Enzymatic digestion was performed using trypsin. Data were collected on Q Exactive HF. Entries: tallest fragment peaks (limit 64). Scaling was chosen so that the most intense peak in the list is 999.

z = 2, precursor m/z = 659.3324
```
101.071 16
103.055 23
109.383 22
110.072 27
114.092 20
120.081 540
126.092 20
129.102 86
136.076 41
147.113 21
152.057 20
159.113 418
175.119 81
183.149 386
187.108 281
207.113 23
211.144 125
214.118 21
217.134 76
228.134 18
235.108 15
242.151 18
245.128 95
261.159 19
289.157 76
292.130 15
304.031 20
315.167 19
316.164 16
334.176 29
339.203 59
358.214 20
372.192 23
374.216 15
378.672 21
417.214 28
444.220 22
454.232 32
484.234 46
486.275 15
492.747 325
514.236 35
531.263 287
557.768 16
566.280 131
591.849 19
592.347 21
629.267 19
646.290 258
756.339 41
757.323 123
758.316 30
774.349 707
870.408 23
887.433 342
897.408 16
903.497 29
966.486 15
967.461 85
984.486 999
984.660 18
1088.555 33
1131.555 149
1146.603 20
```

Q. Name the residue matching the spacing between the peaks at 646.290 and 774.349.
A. The gap equals 128.059 and corresponds to glutamine (Q), which has a residue mass of 128.059.

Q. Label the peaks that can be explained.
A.
immonium Q 101.071
immonium F 120.081
a2 159.113
y1 175.119
int. PI-CO 183.149
b2 187.108
int. PI 211.144
int. FP-CO 217.134
int. IQ 242.151
int. FP 245.128
b3-H2O 316.164
b3 334.176
int. PIQ 339.203
int. FPI 358.214
y6-H2O++ 378.672
y7++ 444.220
int. PIQD 454.232
y8-NH3++ 484.234
y8++ 492.747
y4-NH3 514.236
y4 531.263
y9-NH3++ 557.768
y9++ 566.280
y5-NH3 629.267
y5 646.290
y6-H2O 756.339
y6-NH3 757.323
y6 774.349
y7-NH3 870.408
y7 887.433
y8-NH3 967.461
y8 984.486
y9 1131.555

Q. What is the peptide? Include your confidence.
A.
#1 SVFPIQDNQNR (prob. 99%)

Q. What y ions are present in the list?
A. y1, y4, y5, y6, y7, y8 and y9.